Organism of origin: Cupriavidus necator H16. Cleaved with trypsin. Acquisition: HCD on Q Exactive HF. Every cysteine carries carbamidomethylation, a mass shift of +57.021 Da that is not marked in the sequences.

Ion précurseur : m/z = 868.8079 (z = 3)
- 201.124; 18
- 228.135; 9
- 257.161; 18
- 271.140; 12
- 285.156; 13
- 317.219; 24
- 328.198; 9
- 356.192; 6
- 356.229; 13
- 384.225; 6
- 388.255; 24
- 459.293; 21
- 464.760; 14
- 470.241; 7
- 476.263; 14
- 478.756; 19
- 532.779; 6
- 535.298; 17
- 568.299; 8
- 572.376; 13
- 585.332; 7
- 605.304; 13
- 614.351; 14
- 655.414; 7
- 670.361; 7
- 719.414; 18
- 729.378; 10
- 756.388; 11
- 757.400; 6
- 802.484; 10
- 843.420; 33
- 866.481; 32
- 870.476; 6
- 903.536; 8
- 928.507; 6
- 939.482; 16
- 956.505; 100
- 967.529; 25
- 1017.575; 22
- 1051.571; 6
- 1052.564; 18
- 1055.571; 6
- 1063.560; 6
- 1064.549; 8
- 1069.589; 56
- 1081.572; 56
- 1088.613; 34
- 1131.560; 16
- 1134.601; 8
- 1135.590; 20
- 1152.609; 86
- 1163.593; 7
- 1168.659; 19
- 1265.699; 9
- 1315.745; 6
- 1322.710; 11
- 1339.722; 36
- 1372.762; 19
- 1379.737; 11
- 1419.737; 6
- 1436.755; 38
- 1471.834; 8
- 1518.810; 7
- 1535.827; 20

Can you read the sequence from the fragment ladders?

The neutral mass of the precursor (m/z 868.8079, 3+) is 2603.402 Da.

y ladder (C-terminus first), start = water + proton (19.018):
y ion 317.219: +298.201 = residues left unassigned
y ion 388.255: +71.036 = A
y ion 459.293: +71.038 = A
y ion 572.376: +113.083 = L/I
y ion 719.414: +147.038 = M(+15.99)
y ion 866.481: +147.067 = F
y ion 967.529: +101.048 = T
y ion 1081.572: +114.043 = N
y ion 1152.609: +71.037 = A
y ion 1265.699: +113.090 = L/I
y ion 1322.710: +57.011 = G
y ion 1379.737: +57.027 = G
y ion 1436.755: +57.018 = G
y ion 1535.827: +99.072 = V
End of the y ladder to MH+: 1068.58 = residues left unassigned

Stepping through the b ions from the N-terminus, beginning from a proton (1.007):
b2 201.124: +200.117 = tentatively L/I + S, or T + V, order unknown
b ion 614.351: +413.227 = residues left unassigned
b ion 729.378: +115.027 = D
b ion 843.420: +114.042 = N
b ion 956.505: +113.085 = L/I
b ion 1069.589: +113.084 = L/I
b ion 1168.659: +99.070 = V
b ion 1339.722: +171.063 = tentatively G + N, order unknown

These singly charged ions give only part of the sequence: [200.117 Da][413.227 Da]DNLLVGGGLANTFM(ox)LAA[298.201 Da]. Leu and Ile weigh the same, so both are written L.

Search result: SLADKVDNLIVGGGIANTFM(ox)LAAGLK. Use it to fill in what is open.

SL accounts for the 200.117 gap (calc. 200.116).
ADKV accounts for the 413.227 gap (calc. 413.227).
GLK accounts for the 298.201 gap (calc. 298.200).
The peptide's calculated mass is 2603.399 Da.

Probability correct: 99%
Assignments:
ion	m/z
b2	201.124
internal-NL	228.135
internal-VGGG	271.140
internal-GGGI	285.156
y3	317.219
b7-H2O²⁺	356.192
y4	388.255
y5	459.293
b9-NH3²⁺	470.241
b9²⁺	478.756
y10-NH3²⁺	532.779
b10²⁺	535.298
y11-NH3²⁺	568.299
y6	572.376
b6	614.351
y7-CH4SO	655.414
b14²⁺	670.361
y7	719.414
b7	729.378
y8-CH4SO	802.484
b8	843.420
y8	866.481
y9-CH4SO	903.536
a9	928.507
b9-NH3	939.482
b9	956.505
y9	967.529
y10-CH4SO	1017.575
b10-H2O	1051.571
b10-NH3	1052.564
y10-H2O	1063.560
y10-NH3	1064.549
b10	1069.589
y10	1081.572
y11-CH4SO	1088.613
y11-H2O	1134.601
y11-NH3	1135.590
y11	1152.609
b11	1168.659
y12	1265.699
y14-CH4SO	1315.745
y13	1322.710
b14	1339.722
y15-CH4SO	1372.762
y14	1379.737
y15-NH3	1419.737
y15	1436.755
y16-CH4SO	1471.834
y16-NH3	1518.810
y16	1535.827